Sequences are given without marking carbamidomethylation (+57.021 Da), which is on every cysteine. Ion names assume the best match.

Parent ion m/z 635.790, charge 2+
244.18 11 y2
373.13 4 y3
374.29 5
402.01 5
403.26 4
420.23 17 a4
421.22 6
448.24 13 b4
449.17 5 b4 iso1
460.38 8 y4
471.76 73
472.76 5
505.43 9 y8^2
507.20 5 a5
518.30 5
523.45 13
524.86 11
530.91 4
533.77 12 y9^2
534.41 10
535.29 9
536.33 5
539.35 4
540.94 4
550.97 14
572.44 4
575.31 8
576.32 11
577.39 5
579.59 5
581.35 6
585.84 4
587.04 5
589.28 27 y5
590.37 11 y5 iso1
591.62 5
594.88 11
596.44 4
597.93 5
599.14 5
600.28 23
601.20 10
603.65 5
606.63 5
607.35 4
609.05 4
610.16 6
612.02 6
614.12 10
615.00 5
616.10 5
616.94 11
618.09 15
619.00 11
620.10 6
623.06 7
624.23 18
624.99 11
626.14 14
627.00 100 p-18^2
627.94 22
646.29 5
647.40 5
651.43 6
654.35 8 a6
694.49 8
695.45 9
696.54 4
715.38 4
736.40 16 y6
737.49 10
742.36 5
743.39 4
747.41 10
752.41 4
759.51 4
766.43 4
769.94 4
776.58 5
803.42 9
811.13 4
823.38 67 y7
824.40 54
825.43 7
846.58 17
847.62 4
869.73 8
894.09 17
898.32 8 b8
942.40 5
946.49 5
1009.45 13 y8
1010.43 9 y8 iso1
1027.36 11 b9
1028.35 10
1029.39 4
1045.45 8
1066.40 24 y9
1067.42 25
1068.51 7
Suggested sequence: GFGWSFESEPK (confidence 0.99)
Molecular formula: C60H79N13O18; Calculated monoisotopic mass: 1269.5666 Da; Explained intensity: 34%; Bonds covered: 8 of 10; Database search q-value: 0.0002; Observed mass: 1269.565 Da; Order not fixed by the main ion series: G1-F2, P10-K11

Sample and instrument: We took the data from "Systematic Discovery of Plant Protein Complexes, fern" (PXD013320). The specimen is from Ceratopteris richardii. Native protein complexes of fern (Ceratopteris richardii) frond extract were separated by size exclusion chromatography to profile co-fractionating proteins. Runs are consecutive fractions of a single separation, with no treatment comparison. Proteolysis was carried out with trypsin. Instrument | Orbitrap Fusion. Low-resolution MS/MS; allow 0.5 m/z on fragment masses.